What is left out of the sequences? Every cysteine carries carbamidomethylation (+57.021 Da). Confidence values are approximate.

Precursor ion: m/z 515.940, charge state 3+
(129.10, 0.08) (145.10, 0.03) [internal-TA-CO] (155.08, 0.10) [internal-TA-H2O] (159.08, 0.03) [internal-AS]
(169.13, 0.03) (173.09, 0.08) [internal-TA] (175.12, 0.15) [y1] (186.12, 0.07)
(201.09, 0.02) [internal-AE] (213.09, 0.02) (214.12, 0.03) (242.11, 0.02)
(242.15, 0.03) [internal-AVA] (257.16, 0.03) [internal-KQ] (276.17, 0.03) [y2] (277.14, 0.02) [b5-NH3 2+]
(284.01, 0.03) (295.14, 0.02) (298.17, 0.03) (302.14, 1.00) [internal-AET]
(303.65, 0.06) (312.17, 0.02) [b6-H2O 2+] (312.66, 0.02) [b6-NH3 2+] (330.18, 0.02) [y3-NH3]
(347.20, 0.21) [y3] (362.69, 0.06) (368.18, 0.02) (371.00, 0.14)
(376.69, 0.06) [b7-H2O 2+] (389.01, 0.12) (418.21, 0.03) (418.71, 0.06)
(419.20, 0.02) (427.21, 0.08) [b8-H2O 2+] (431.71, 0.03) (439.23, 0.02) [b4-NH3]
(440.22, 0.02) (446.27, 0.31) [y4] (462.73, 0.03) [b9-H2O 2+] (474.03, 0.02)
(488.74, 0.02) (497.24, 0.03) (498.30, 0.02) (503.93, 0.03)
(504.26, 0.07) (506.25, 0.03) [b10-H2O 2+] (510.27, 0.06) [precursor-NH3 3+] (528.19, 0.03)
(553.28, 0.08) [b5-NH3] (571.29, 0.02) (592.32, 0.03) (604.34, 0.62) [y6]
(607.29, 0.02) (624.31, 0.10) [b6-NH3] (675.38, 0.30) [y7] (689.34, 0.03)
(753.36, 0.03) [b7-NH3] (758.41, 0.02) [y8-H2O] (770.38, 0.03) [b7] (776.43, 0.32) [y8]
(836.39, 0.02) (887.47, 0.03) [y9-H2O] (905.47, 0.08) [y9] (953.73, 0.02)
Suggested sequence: QAKQNAETASAVATR, 0.99
Monoisotopic mass: 1544.7907 Da | Share of listed intensity explained: 76% | Bonds covered: 8 of 14 | Residues whose order the peaks leave open: Q1-A6, S10-A11

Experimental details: Material from Homo sapiens was analysed. Peptides were generated by digestion with trypsin. Fragmentation | HCD.